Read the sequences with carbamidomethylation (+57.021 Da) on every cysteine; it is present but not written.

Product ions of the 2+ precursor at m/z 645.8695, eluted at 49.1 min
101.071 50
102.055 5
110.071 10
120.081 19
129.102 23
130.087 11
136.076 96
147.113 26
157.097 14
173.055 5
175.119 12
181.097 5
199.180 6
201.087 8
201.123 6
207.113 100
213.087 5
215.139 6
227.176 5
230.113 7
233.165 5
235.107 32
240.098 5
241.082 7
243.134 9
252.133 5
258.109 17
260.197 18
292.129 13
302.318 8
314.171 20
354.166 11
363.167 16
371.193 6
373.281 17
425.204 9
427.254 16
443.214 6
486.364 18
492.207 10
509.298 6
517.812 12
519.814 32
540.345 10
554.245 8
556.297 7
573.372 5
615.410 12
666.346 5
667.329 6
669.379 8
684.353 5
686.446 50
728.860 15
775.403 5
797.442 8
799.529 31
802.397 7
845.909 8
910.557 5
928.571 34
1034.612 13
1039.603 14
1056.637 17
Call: AYQEIAEILLK
Reliability: 0.99
Modified residues: none
Error: +1.0 ppm
Explained intensity: 75%
Bonds covered: 9 of 10
Interpreted peaks:
101.071 immonium Q
102.055 immonium E
129.102 y1-H2O
130.087 y1-NH3
136.076 immonium Y
147.113 y1
199.180 internal IL-CO
201.087 internal AE
207.113 a2
215.139 internal EI-CO
227.176 internal IL
230.113 internal QE-CO
235.107 b2
240.098 internal QE-H2O
243.134 internal EI
258.109 internal QE
260.197 y2
292.129 internal YQ
314.171 internal EIA
363.167 b3
371.193 internal QEI
373.281 y3
427.254 internal IAEI
443.214 internal EIAE
486.364 y4
492.207 b4
519.814 y9-H2O 2+
615.410 y5
686.446 y6
799.529 y7
910.557 y8-H2O
928.571 y8
1039.603 y9-NH3
1056.637 y9

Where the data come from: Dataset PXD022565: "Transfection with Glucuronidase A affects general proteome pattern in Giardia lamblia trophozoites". The sample was taken from Giardia duodenalis assemblage B. The study tests how stable transfection with a plasmid expressing a foreign gene (E. coli glucuronidase A, GusA, with a puromycin resistance marker) changes the whole proteome of Giardia lamblia WBC6 trophozoites. Untransfected and GusA-transfected trophozoites were compared by label-free shotgun proteomics with three biological replicates each and three repeat injections. Trophozoite pellets lysed in 8 M urea, reduced, alkylated, acetone precipitated, trypsin digested; 500 ng injected in triplicate on EASY-nLC 1000 C18 60 min gradient, Q Exactive HF, top-15 data-dependent acquisition. The sample: strain: WBC6; material: trophozoites; genotype: wild type (untransfected); medium: modified TYI-S-33. Enzyme used for proteolysis: trypsin. Fragmentation by HCD; spectra measured on Q Exactive HF.